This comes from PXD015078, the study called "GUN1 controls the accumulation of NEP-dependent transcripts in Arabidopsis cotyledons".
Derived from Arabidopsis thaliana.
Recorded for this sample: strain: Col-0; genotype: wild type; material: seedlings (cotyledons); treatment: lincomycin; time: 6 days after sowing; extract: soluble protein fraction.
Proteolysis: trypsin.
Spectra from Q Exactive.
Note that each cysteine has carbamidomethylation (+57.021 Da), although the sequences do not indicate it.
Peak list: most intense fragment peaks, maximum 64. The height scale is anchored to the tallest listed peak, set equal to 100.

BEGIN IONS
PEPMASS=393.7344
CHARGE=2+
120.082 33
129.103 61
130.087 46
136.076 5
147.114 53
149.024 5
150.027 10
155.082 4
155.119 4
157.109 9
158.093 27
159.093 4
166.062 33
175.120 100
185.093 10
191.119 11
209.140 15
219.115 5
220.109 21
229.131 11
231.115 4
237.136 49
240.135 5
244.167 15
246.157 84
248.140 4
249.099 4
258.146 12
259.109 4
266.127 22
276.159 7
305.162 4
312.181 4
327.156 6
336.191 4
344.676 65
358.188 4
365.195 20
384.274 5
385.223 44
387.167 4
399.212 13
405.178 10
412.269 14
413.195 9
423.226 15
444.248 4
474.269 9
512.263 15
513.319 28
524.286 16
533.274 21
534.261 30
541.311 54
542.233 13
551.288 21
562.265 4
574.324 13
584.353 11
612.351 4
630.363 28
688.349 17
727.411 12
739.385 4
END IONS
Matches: {"RGVVEAR": "95%"}
Molecular formula: C32H59N13O10 | Mass error: +4.4 ppm | Share of listed intensity explained: 37% | Bonds covered: 5 of 6 | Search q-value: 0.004 | Measured neutral mass: 785.454 Da | Stretches of unproven order: G2-V3
Peaks accounted for: y1-H2O at 157.109, y1-NH3 at 158.093, y1 at 175.120, y2-NH3 at 229.131, y2 at 246.157, a4 at 384.274, precursor-NH3^2 at 385.223, b4 at 412.269, y4 at 474.269, a5 at 513.319, b5-NH3 at 524.286, b5 at 541.311, a6 at 584.353, b6 at 612.351, y6 at 630.363